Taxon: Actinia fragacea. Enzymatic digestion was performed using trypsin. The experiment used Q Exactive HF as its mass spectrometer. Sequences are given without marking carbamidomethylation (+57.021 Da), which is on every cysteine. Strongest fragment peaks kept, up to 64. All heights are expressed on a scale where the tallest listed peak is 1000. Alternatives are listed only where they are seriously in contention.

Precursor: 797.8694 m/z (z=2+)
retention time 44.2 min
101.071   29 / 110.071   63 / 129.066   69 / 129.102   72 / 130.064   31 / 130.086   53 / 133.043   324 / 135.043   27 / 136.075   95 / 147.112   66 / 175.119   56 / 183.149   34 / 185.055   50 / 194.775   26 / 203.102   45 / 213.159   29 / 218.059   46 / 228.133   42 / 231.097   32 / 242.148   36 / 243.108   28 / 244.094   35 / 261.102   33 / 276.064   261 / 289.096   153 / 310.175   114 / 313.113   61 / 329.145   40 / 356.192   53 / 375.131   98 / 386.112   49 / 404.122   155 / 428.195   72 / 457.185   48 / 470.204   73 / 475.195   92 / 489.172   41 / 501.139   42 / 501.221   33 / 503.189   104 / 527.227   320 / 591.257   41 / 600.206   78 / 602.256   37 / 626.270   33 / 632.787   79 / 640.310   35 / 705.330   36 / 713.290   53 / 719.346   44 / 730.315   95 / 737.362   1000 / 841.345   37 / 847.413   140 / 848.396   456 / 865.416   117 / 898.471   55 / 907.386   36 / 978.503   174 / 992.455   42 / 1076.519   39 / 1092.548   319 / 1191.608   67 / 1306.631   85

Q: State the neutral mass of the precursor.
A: 1593.724 Da, where the mass equals 2 times (m/z − 1.00728).

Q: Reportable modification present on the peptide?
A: The answer is no.

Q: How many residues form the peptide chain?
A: Number of residues: 14.

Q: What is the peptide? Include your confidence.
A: GACDVNIQPIGCYK (prob. 0.99)

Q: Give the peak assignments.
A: y1 147.112; y2 310.175; y3 470.204; y4 527.227; y5 640.310; y6 737.362; y7 865.416; y8 978.503; y9 1092.548; y10 1191.608; y11 1306.631; b2 129.066; b3 289.096; b4 404.122; b5 503.189; b7 730.315; y1-H2O 129.102; y1-NH3 130.086; y7-NH3 848.396; b4-H2O 386.112; b6-NH3 600.206; b7-NH3 713.290; b8-NH3 841.345; a2 101.071; a3 261.102; a5 475.195; int. GC 218.059; int. NI 228.133; int. IQ 242.148; int. CD 276.064; int. DVN 329.145; int. NIQ 356.192; int. CDV 375.131; int. PIGC 428.195; int. CDVN 489.172; int. PIGCY 591.257; imm C(cam) 133.043; imm Y 136.075

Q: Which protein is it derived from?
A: Uncharacterized protein LOC116288607 (LOC116288607, A0A6P8HF99, Actinia tenebrosa), residues 283 to 296.

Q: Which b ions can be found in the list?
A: b2, b3, b4, b5 and b7.

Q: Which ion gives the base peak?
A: The identity of the m/z 737.362 peak is y6: the last 6 residues (PIGCYK), charge 1+.

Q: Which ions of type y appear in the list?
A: y1, y2, y3, y4, y5, y6, y7, y8, y9, y10 and y11.